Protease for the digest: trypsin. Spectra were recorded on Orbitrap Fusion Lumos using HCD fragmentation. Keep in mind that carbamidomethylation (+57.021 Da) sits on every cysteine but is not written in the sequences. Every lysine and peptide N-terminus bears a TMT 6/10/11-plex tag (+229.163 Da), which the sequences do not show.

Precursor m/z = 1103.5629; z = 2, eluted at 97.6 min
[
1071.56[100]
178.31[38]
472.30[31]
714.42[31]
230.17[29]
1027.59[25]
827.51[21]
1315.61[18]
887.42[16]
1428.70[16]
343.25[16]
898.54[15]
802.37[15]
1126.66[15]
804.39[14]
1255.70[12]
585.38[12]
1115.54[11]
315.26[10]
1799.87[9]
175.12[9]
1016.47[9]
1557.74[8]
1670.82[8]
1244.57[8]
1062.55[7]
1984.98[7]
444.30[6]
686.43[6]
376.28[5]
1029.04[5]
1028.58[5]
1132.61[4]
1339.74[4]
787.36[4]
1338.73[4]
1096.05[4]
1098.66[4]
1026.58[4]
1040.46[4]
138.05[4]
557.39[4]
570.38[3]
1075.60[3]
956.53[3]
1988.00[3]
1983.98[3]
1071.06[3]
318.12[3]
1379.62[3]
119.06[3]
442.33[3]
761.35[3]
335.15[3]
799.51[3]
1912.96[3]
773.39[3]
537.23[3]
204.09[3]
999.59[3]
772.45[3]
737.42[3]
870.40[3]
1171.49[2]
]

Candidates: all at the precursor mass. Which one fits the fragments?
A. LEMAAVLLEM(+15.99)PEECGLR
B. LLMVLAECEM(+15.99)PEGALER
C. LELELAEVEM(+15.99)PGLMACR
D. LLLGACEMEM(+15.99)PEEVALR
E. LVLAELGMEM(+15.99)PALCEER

Answer: C, LELELAEVEM(+15.99)PGLMACR.

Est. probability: 99%
Peak annotations: 175.12: y1; 230.17: whole tag; 315.26: a1; 318.12: y2-NH3; 335.15: y2; 343.25: b1; 444.30: a2; 472.30: b2; 537.23: y4; 557.39: a3; 585.38: b3; 686.43: a4; 714.42: b4; 787.36: y7-NH3; 799.51: a5; 802.37: y14-H2O++; 804.39: y7; 827.51: b5; 887.42: y8-CH4SO; 898.54: b6; 999.59: a7; 1016.47: y9-CH4SO; 1027.59: b7; 1071.56: parent-CH4SO++; 1098.66: a8; 1115.54: y10-CH4SO; 1126.66: b8; 1244.57: y11-CH4SO; 1255.70: b9; 1315.61: y12-CH4SO; 1338.73: b10-CH4SO; 1339.74: b10-CH4SO isotope; 1379.62: y12; 1428.70: y13-CH4SO; 1557.74: y14-CH4SO; 1670.82: y15-CH4SO; 1799.87: y16-CH4SO